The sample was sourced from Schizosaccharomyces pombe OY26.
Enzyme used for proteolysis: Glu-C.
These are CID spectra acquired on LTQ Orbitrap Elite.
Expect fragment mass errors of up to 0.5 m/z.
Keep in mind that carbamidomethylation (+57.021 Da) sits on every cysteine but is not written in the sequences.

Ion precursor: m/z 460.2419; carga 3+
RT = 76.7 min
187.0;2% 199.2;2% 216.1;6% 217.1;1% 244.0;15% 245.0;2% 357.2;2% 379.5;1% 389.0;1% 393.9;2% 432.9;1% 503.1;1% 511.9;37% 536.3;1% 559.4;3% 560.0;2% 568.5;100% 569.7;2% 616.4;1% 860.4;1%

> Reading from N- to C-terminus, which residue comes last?
Glutamate, i.e. E.

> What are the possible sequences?
GWLSRDQFLKE
Match confidence: 0.99
Could also be: none close

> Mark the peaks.
511.9 -> y8++ | 568.5 -> y9++ | 244.0 -> b2 | 559.4 -> y9-H2O++ | 216.1 -> a2

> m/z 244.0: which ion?
The ion observed at m/z 244.0 is b2. It represents the first 2 residues (GW), charge 1+.

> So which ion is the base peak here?
The signal at m/z 568.5 is annotated y9++: the last 9 residues (LSRDQFLKE), charge 2+.

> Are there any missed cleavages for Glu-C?
The peptide contains none.